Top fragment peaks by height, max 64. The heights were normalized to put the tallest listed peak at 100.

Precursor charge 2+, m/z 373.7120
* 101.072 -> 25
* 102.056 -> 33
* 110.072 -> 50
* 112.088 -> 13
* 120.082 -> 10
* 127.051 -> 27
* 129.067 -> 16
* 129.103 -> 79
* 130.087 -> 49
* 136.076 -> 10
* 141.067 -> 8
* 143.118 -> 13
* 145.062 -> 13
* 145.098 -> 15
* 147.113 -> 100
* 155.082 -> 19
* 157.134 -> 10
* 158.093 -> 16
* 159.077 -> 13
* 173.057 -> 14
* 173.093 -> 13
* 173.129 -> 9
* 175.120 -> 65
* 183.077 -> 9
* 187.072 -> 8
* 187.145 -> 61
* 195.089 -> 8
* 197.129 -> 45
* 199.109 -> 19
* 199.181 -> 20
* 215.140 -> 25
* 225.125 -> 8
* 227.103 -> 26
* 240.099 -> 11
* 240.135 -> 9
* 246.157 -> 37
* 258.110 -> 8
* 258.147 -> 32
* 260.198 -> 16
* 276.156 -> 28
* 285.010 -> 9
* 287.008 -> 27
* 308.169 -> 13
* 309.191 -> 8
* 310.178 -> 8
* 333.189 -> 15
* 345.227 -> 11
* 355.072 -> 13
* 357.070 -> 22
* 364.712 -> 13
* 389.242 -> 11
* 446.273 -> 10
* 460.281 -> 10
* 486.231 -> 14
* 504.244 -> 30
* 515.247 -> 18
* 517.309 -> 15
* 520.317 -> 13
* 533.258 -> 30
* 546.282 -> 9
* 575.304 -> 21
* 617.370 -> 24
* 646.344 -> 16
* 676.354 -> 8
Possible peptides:
1. EKSGAVR, 70%
2. VADEALK with an M+1 precursor, 5%
3. none of these, 25%
Different peptides fit this precursor.
Peak annotations (first sequence): 102.056 is a1; 112.088 is R-NH3 immonium; 158.093 is y1-NH3; 175.120 is y1; 240.135 is b2-H2O; 258.147 is b2; 309.191 is y6^2; 345.227 is y3; 364.712 is precursor-H2O^2; 617.370 is y6

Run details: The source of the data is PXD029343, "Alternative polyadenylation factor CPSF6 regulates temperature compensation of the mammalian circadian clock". In terms of species, the sample is from Homo sapiens. The digesting enzyme was trypsin. Setup: Q Exactive HF, HCD.